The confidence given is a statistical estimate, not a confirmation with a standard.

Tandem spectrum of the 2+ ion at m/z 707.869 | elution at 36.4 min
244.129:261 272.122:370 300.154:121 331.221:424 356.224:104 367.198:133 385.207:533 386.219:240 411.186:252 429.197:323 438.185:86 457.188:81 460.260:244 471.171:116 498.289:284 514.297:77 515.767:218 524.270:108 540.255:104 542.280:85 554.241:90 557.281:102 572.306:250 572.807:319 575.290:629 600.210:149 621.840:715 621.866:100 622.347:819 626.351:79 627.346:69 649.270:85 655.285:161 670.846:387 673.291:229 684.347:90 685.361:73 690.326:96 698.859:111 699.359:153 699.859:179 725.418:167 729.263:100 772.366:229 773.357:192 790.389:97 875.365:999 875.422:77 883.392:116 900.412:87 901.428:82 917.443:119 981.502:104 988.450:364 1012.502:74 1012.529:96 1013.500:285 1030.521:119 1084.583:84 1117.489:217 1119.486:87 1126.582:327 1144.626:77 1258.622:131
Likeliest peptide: [Carbamidomethyl]-DVLLQVDDERR
Confidence in the match: 80%
Alternatives: D[Carbamidomethyl]VLLQVDDERR (prob. 5%)
Same sequence; the site is what is uncertain.
Species: Homo sapiens
Fragment annotation (best match): y2 331.221, y3 460.260, y4 575.290, y5 690.326, y7 917.443, y8 1030.521, y8 2+ 515.767, y9 2+ 572.306, y10 2+ 621.840, b2 272.122, b3 385.207, b4 498.289, b5 626.351, b6 725.418, y4-H2O 557.281, y5-NH3 673.291, y6-NH3 772.366, y7-NH3 900.412, y8-H2O 1012.529, y8-NH3 1013.500, y9-NH3 1126.582, b3-H2O 367.198, a2 244.129, prec-H2O 2+ 698.859, prec-NH3 2+ 699.359, y9 2+ iso1 572.807, y10 2+ iso1 622.347, prec-NH3 2+ iso1 699.859

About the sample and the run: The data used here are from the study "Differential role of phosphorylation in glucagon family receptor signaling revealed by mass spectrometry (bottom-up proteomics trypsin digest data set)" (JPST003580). Sampled organism(s): Homo sapiens. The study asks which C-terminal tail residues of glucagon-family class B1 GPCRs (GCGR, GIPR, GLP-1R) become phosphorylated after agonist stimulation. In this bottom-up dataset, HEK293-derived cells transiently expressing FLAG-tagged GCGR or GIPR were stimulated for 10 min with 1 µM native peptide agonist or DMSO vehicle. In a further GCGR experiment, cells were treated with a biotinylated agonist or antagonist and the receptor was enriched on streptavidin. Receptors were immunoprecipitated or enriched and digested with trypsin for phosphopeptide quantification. Sample conditions: strain: FreeStyle 293-F; material: cells; treatment: glucagon (1-29); dose: 1 µM; time: 10 min. Proteolysis: trypsin.